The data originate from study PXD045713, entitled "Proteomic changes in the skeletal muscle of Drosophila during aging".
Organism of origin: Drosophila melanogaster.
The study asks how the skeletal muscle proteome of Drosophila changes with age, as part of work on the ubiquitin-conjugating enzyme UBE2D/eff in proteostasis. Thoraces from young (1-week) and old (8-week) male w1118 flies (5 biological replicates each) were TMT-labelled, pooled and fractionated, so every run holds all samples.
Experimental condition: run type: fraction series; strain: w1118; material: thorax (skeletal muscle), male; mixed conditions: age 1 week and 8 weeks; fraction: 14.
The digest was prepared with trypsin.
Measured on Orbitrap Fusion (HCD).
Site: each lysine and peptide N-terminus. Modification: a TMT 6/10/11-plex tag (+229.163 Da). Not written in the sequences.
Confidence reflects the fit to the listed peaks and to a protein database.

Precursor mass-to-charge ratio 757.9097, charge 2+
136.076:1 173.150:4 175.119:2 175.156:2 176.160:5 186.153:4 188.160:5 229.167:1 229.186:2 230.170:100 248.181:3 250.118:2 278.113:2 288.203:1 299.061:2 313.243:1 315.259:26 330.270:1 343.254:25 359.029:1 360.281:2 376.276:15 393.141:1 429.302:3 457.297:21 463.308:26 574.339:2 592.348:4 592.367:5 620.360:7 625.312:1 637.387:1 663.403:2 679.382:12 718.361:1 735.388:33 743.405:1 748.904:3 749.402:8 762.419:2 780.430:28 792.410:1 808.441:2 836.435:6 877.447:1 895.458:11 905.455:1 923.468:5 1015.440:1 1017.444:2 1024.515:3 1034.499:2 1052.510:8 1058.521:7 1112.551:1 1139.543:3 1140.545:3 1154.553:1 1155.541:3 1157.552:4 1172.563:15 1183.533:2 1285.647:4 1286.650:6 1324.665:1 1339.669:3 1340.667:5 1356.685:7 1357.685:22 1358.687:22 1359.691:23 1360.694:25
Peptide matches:
- INYDTSESK - 0.99
Modifications: only the fixed ones | Calculated mass: 1513.8030 Da | Explained intensity: 70% | Bonds covered: 8 of 8 | Source protein: U1 small nuclear ribonucleoprotein 70 kDa (snRNP-U1-70K, P17133) | Species: Drosophila melanogaster | Precursor neutral mass: 1513.805 Da | Order not fixed by the main ion series: none
Annotation: y1 = 376.276 | y2 = 463.308 | y3 = 592.348 | y4 = 679.382 | y5 = 780.430 | y6 = 895.458 | y7 = 1058.521 | y8 = 1172.563 | b1 = 343.254 | b2 = 457.297 | b3 = 620.360 | b4 = 735.388 | b5 = 836.435 | b6 = 923.468 | b7 = 1052.510 | b8 = 1139.543 | y3-H2O = 574.339 | y5-H2O = 762.419 | y6-H2O = 877.447 | y8-H2O = 1154.553 | y8-NH3 = 1155.541 | b4-NH3 = 718.361 | b6-H2O = 905.455 | b7-H2O = 1034.499 | a1 = 315.259 | a2 = 429.302 | a3 = 592.367 | a5 = 808.441 | a7 = 1024.515 | precursor-H2O(2+) = 748.904 | precursor-NH3(2+) = 749.402 | int. NY-CO = 250.118 | int. NY = 278.113 | int. NYD = 393.141 | immonium Y = 136.076 | cleaved tag = 230.170 | b8 iso1 = 1140.545